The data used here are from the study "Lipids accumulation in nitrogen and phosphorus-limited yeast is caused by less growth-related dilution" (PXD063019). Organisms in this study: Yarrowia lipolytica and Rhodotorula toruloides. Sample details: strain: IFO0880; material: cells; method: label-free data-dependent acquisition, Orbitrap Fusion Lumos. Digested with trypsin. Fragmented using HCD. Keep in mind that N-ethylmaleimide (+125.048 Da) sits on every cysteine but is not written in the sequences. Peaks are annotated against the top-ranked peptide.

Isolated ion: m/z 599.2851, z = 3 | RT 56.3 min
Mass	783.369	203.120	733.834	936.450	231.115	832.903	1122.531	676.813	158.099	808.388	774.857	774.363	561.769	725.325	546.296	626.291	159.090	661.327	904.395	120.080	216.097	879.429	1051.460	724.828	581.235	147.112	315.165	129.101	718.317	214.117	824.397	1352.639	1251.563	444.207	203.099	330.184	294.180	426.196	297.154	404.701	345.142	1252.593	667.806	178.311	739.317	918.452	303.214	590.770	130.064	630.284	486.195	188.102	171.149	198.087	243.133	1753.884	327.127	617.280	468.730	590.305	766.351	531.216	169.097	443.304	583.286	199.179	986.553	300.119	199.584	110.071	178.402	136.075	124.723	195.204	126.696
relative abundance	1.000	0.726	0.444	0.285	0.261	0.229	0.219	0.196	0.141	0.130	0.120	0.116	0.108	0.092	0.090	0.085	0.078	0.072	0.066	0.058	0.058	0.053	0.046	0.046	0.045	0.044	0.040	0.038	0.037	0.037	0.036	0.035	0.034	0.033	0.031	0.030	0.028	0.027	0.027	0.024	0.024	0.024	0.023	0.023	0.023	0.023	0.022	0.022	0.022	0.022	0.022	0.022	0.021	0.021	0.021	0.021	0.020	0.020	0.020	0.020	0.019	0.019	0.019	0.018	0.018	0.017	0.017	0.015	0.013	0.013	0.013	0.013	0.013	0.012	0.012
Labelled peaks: y1 +K at 147.112, y2 +R at 303.214, y4 +NE at 546.296, y5 +D at 661.327, y6 +F at 808.388, y6(2+) at 404.701, y7 +A at 879.429, y8 +G at 936.450, y8(2+) at 468.730, y9 +W at 1122.531, y9(2+) at 561.769, y10 +E at 1251.563, y10(2+) at 626.291, y11(2+) +T at 676.813, y12(2+) +N at 733.834, y13(2+) +V at 783.369, y14(2+) +V at 832.903, b2 +MV at 231.115, b3 +V at 330.184, y1-H2O at 129.101, y10-H2O(2+) at 617.280, y11-H2O(2+) at 667.806, y12-H2O(2+) at 724.828, y12-NH3(2+) at 725.325, y13-H2O(2+) at 774.363, y13-NH3(2+) at 774.857, y14-NH3(2+) at 824.397, a2 at 203.120, int(NT-CO) at 188.102, int(NT-H2O) at 198.087, int(VN) at 214.117, int(NT) at 216.097, int(VNT-H2O) at 297.154, int(VNT) at 315.165, int(NTE-H2O) at 327.127, int(NTE) at 345.142, int(VNTE) at 444.207, int(NTEW) at 531.216, imm F at 120.080, imm W at 159.090
Best match: MVVNTEWGAFDNERK (firm)
Elemental formula: C78H118N22O25S | Calculated mass: 1794.8359 Da | Intensity explained: 84% | Measured neutral mass: 1794.833 Da